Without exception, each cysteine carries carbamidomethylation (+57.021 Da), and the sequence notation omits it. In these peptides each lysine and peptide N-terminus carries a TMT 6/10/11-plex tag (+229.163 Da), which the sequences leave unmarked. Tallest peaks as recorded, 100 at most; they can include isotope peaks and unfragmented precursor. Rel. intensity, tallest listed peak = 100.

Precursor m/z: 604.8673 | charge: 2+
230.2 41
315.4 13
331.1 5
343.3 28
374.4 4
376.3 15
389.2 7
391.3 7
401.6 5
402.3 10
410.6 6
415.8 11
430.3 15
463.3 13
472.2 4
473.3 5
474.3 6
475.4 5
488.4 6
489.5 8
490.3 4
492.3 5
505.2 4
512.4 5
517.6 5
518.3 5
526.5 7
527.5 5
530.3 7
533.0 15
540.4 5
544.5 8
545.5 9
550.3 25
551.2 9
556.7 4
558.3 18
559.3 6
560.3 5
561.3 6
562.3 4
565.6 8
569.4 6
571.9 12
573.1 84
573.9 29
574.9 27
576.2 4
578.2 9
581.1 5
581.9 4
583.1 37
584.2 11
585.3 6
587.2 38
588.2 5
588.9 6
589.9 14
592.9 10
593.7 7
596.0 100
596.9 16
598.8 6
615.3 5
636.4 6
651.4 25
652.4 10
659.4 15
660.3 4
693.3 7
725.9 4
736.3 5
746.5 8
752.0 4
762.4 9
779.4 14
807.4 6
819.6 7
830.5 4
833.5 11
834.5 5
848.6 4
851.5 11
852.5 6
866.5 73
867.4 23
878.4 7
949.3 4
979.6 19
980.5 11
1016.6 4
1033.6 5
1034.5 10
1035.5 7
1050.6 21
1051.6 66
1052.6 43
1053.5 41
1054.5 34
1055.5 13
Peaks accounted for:
y1+ +K	376.3
y2+ +S	463.3
y3+ +S	550.3
y4+ +T	651.4
y5+ +Q	779.4
y6+ +S	866.5
b1+ +L	343.3
b2+ +S	430.3
b3+ +Q	558.3
b4+ +T	659.4
b5+ +S	746.5
b6+ +S	833.5
y5-NH3+	762.4
b3-H2O+	540.4
a1+	315.4
a2+	402.3
a3+	530.3
p-H2O++	596.0
y3+ isotope	551.2
b3+ isotope	559.3
y4+ isotope	652.4
b4+ isotope	660.3
b6+ isotope	834.5
y6+ isotope	867.4
Interpretation: LSQTSSK
Match probability: 99%
Alternative assignments: -
Modified residues: only the fixed ones
Formula: C46[13C]8H95N11[15N]2O17
Monoisotopic mass: 1207.7178 Da
Cleavages seen: 6 of 6
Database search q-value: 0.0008
Neutral mass: 1207.720 Da

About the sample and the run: Species: Homo sapiens. Experimental condition: strain: OCI-AML3; material: cells. The sample was digested using trypsin. Fragmentation type: CID. Fragment m/z values are accurate only to about 0.5.